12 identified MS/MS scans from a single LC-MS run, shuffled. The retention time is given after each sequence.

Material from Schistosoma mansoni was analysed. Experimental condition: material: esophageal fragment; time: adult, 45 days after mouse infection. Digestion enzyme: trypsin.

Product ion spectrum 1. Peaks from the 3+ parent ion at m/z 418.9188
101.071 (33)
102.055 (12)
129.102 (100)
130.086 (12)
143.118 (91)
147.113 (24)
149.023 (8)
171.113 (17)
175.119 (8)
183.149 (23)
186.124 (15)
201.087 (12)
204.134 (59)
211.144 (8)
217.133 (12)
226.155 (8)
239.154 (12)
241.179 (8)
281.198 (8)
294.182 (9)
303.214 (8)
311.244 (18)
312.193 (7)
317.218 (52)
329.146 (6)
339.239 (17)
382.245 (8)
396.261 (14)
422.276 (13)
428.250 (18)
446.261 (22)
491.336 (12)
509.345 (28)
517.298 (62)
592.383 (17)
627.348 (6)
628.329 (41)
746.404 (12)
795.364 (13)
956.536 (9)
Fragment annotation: 147.113 (y1 +K), 204.134 (y2 +G), 317.218 (y3 +L), 446.261 (y4 +E), 517.298 (y5 +A), 746.404 (y7 +TQ), 956.536 (y9 +PI), 171.113 (b2 +GL), 396.261 (b4 +KP), 509.345 (b5 +I), 129.102 (y1-H2O), 130.086 (y1-NH3), 186.124 (y2-H2O), 428.250 (y4-H2O), 627.348 (y6-H2O), 628.329 (y6-NH3), 281.198 (b3-H2O), 491.336 (b5-H2O), 592.383 (b6-H2O), 143.118 (a2), 183.149 (int. PI-CO), 201.087 (int. AE), 211.144 (int. PI), 226.155 (int. KP), 294.182 (int. PIT-H2O), 312.193 (int. PIT), 329.146 (int. QAE), 339.239 (int. LKP), 101.071 (Imm-Q), 102.055 (Imm-E)
Sequences that fit:
* GLKPITQAELGK | 99%
Eluted at 33.3 min

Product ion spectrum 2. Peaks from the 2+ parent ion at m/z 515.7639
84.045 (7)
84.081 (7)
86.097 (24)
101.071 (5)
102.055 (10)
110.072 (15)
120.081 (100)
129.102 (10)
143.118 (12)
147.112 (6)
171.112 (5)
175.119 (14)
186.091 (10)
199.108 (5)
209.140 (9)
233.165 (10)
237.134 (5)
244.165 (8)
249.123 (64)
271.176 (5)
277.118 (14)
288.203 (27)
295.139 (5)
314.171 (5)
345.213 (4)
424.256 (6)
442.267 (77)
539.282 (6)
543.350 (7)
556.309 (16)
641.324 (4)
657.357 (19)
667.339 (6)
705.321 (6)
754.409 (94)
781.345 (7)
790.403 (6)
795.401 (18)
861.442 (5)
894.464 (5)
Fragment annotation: 147.112 (y1 +K), 345.213 (y3 +PT), 442.267 (y4 +P), 556.309 (y5 +N), 657.357 (y6 +T), 754.409 (y7 +P), 277.118 (b2 +FE), 129.102 (y1-H2O), 424.256 (y4-H2O), 539.282 (y5-NH3), 249.123 (a2), 171.112 (int. PT-CO), 199.108 (int. PT), 84.045 (Imm-E-H2O), 84.081 (Imm-K-NH3), 102.055 (Imm-E), 120.081 (Imm-F)
Sequences that fit:
* FEPTNPPTK | 99%
Eluted at 25.5 min

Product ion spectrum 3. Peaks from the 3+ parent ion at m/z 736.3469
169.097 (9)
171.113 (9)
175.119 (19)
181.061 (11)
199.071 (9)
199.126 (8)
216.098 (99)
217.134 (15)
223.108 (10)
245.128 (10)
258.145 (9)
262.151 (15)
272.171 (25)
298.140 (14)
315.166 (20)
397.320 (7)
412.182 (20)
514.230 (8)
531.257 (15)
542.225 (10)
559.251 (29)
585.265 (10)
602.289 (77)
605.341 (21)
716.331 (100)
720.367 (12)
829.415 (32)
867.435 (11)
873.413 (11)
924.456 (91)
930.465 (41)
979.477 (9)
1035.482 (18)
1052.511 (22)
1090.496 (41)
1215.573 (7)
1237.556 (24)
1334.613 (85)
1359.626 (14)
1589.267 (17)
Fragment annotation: 175.119 (y1 +R), 262.151 (y2 +S), 602.289 (y5 +PNE), 716.331 (y6 +N), 829.415 (y7 +I), 930.465 (y8 +T), 1090.496 (y9 +C[Carbamidomethyl]), 1237.556 (y10 +F), 1334.613 (y11 +P), 216.098 (b2 +SQ), 315.166 (b3 +V), 873.413 (b8), 585.265 (y5-NH3), 199.071 (b2-NH3), 298.140 (b3-NH3), 169.097 (int. PA), 217.134 (int. FP-CO), 245.128 (int. FP), 412.182 (int. PAEN), 559.251 (int. PAENF)
Sequences that fit:
* SQVPAENFPFC[Carbamidomethyl]TINPNESR | 99%
Eluted at 58.2 min

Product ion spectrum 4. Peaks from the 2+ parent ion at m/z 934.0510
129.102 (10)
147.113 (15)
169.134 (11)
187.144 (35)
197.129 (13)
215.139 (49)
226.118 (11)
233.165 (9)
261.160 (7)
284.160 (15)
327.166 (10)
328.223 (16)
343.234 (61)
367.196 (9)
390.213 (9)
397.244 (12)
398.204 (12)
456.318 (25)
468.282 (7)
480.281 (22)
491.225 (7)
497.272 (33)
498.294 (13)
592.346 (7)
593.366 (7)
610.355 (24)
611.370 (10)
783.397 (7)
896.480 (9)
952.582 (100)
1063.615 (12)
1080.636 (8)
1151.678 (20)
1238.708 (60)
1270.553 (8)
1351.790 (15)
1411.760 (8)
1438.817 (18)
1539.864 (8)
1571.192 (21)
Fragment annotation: 147.113 (y1 +K), 343.234 (y3 +PV), 456.318 (y4 +I), 952.582 (y9), 1080.636 (y10 +Q), 1151.678 (y11 +A), 1238.708 (y12 +S), 1351.790 (y13 +I), 1438.817 (y14 +S), 1539.864 (y15 +T), 215.139 (b2 +TI), 328.223 (b3 +L), 129.102 (y1-H2O), 468.282 (y9-NH3^2), 1063.615 (y10-NH3), 197.129 (b2-H2O), 498.294 (b5-H2O), 611.370 (b6-H2O), 187.144 (a2), 226.118 (int. QP), 327.166 (int. PQT), 398.204 (int. PQTA), 497.272 (int. PQTAV), 610.355 (int. PQTAVI)
Sequences that fit:
* TILTSISAQPQTAVIPVK | 99%
Eluted at 58.0 min

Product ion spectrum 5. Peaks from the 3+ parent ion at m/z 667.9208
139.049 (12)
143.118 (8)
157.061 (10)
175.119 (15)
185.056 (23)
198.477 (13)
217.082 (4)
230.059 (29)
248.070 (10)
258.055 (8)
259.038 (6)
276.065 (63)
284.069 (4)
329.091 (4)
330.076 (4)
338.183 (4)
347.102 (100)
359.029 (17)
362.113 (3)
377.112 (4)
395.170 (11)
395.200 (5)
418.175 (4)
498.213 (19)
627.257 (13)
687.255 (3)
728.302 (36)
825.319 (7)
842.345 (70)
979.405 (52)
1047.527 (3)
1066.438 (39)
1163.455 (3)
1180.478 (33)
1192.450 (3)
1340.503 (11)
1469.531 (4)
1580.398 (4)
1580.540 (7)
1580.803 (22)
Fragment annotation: 175.119 (y1 +R), 338.183 (y2 +Y), 498.213 (y3 +C[Carbamidomethyl]), 627.257 (y4 +E), 728.302 (y5 +T), 842.345 (y6 +N), 979.405 (y7 +H), 1066.438 (y8 +S), 1180.478 (y9 +N), 1340.503 (y10 +C[Carbamidomethyl]), 276.065 (b2 +C[Carbamidomethyl]D), 347.102 (b3 +A), 825.319 (y6-NH3), 1163.455 (y9-NH3), 258.055 (b2-H2O), 329.091 (b3-H2O), 248.070 (a2), 217.082 (int. SE), 362.113 (int. C[Carbamidomethyl]NS), 377.112 (int. SEC[Carbamidomethyl])
Sequences that fit:
* C[Carbamidomethyl]DAVSEC[Carbamidomethyl]NSHNTEC[Carbamidomethyl]YR | 99%
Eluted at 22.6 min

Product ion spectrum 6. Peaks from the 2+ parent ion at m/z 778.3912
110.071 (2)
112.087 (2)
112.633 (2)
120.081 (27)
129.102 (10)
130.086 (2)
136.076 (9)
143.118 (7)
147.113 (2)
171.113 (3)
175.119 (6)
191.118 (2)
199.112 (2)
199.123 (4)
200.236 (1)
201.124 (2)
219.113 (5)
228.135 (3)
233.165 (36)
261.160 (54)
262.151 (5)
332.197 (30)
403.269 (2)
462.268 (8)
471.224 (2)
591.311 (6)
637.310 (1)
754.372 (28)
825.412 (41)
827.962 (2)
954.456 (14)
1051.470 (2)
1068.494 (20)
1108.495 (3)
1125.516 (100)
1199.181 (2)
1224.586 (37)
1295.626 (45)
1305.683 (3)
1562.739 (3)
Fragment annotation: 175.119 (y1 +R), 262.151 (y2 +S), 462.268 (y4 +TV), 591.311 (y5 +E), 754.372 (y6 +Y), 825.412 (y7 +A), 954.456 (y8 +E), 1068.494 (y9 +N), 1125.516 (y10 +G), 1224.586 (y11 +V), 1295.626 (y12 +A), 261.160 (b2 +LF), 332.197 (b3 +A), 1051.470 (y9-NH3), 1108.495 (y10-NH3), 233.165 (a2), 143.118 (int. AV-CO), 171.113 (int. AV), 191.118 (int. FA-CO), 201.124 (int. TV), 219.113 (int. FA), 228.135 (int. AVG), 112.087 (Imm-R-NH3), 120.081 (Imm-F), 136.076 (Imm-Y)
Sequences that fit:
* LFAVGNEAYETVSR | 99%
Eluted at 51.2 min

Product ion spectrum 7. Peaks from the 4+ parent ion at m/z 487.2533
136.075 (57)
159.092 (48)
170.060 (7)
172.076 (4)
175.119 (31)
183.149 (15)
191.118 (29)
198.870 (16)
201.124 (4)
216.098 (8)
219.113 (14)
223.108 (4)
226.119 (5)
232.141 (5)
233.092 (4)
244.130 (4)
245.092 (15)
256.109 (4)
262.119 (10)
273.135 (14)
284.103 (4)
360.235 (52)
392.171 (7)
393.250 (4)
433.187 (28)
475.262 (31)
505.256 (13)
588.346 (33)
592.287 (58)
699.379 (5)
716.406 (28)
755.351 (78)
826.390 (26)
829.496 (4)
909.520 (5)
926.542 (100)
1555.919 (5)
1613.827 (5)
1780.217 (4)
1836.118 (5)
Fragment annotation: 175.119 (y1 +R), 360.235 (y3 +GK), 475.262 (y4 +D), 159.092 (y4^3), 588.346 (y5 +I), 716.406 (y6 +Q), 829.496 (y7 +I), 926.542 (y8 +P), 262.119 (b2 +FN), 699.379 (y6-NH3), 909.520 (y8-NH3), 245.092 (b2-NH3), 216.098 (int. SQ), 244.130 (int. DK)
Sequences that fit:
* FNWSQNDKPIQIDGKR | 99%
Eluted at 39.4 min

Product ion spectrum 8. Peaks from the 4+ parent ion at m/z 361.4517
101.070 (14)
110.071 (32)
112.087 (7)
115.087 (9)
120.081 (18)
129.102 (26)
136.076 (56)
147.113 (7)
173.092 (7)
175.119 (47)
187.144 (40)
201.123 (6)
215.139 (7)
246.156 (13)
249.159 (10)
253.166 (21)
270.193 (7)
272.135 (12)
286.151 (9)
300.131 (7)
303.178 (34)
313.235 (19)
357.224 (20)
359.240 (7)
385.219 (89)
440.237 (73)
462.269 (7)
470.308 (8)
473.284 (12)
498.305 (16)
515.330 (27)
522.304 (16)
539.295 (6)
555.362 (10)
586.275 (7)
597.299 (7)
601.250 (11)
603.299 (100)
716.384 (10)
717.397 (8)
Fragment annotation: 175.119 (y1 +R), 303.178 (y2 +Q), 440.237 (y3 +H), 603.299 (y4 +Y), 716.384 (y5 +L), 270.193 (b2 +IR), 385.219 (b3 +D), 498.305 (b4 +L), 286.151 (y2-NH3), 586.275 (y4-NH3), 253.166 (b2-NH3), 357.224 (a3), 470.308 (a4), 187.144 (int. TL-CO), 215.139 (int. TL), 272.135 (int. RD), 101.070 (Imm-Q), 110.071 (Imm-H), 112.087 (Imm-R-NH3), 136.076 (Imm-Y)
Sequences that fit:
* IRDLQTLYHQR | 99%
Eluted at 33.4 min

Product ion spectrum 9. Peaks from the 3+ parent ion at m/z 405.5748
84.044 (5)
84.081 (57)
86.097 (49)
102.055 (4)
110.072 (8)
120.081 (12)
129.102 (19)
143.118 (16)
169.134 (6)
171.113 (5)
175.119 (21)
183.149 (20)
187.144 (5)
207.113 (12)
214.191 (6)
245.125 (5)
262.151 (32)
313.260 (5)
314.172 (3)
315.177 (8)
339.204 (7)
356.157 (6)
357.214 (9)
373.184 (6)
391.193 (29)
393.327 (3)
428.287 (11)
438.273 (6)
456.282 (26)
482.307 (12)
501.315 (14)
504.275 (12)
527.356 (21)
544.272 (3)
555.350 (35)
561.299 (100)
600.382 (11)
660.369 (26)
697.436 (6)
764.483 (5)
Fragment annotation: 175.119 (y1 +R), 262.151 (y2 +S), 391.193 (y3 +E), 504.275 (y4 +L), 561.299 (y5 +G), 660.369 (y6 +V), 357.214 (b3 +KID), 456.282 (b4 +V), 555.350 (b5 +V), 245.125 (y2-NH3), 373.184 (y3-H2O), 544.272 (y5-NH3), 339.204 (b3-H2O), 438.273 (b4-H2O), 214.191 (a2), 428.287 (a4), 527.356 (a5), 143.118 (int. GL-CO), 171.113 (int. GL), 314.172 (int. DVV), 84.044 (Imm-E-H2O), 84.081 (Imm-K-NH3), 86.097 (Imm-L/I), 102.055 (Imm-E)
Sequences that fit:
* KIDVVVGLESR | 99%
Eluted at 40.9 min

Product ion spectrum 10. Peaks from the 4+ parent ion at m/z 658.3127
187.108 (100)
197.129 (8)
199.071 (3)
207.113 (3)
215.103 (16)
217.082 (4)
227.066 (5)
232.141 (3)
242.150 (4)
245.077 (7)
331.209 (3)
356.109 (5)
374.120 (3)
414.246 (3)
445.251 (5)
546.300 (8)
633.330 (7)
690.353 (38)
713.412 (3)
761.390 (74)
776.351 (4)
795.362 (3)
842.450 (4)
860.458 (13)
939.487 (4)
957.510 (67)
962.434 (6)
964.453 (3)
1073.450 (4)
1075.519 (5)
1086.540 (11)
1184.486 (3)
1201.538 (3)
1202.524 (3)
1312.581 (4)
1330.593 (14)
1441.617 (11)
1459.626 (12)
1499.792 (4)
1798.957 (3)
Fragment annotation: 232.141 (y2 +GR), 331.209 (y3 +V), 445.251 (y4 +N), 546.300 (y5 +T), 633.330 (y6 +S), 690.353 (y7 +G), 761.390 (y8 +A), 860.458 (y9 +V), 957.510 (y10 +P), 1499.792 (y14), 1798.957 (y16 +WI), 215.103 (b2 +DV), 842.450 (y9-H2O), 962.434 (b16-NH3^2), 187.108 (a2), 197.129 (int. PV), 217.082 (int. ED-CO), 227.066 (int. ED-H2O), 245.077 (int. ED), 356.109 (int. EDE-H2O), 374.120 (int. EDE), 414.246 (int. REK)
Sequences that fit:
* DVEDEEDWIREKEPVAGSTNVGR | 99%
Eluted at 47.2 min

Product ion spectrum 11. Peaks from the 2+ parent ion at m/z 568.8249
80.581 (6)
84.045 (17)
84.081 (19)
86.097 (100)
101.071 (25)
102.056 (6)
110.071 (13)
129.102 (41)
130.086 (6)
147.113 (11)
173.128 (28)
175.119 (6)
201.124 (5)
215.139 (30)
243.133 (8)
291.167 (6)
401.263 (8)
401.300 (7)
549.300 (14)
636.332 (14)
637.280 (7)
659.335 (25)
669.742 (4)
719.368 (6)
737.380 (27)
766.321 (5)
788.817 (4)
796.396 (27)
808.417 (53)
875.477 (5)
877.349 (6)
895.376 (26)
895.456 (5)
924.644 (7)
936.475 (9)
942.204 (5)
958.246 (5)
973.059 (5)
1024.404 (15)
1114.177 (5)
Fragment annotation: 147.113 (y1 +K), 291.167 (y3 +SG), 659.335 (y7), 796.396 (y8 +H), 895.456 (y9 +V), 129.102 (y1-H2O), 130.086 (y1-NH3), 84.081 (Imm-K-NH3), 86.097 (Imm-L/I), 110.071 (Imm-H)
Sequences that fit:
* LKVHGPDVSGK | 99%
Eluted at 22.7 min

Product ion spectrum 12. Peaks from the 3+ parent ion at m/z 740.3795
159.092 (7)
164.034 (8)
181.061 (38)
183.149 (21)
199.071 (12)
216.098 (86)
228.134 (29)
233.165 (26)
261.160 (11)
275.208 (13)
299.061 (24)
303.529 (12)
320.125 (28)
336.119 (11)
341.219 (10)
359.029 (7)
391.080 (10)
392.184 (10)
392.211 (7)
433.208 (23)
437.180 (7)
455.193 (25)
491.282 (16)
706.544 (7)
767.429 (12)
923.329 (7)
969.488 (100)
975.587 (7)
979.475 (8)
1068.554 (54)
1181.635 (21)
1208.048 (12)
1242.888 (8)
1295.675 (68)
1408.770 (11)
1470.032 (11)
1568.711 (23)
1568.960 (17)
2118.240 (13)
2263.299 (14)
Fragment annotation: 275.208 (y2 +KK), 491.282 (y4 +SE), 767.429 (y6 +LY), 969.488 (y8 +SD), 1068.554 (y9 +V), 1181.635 (y10 +L), 1295.675 (y11 +N), 1408.770 (y12 +L), 216.098 (b2 +SQ), 199.071 (b2-NH3), 228.134 (int. LN), 233.165 (int. FL-CO), 261.160 (int. FL), 320.125 (int. DGF), 336.119 (int. YDG), 341.219 (int. LLN), 392.184 (int. DLY), 433.208 (int. DGFL)
Sequences that fit:
* SQYDGFLLNLVSDLYSEKK | 99%
Eluted at 81.5 min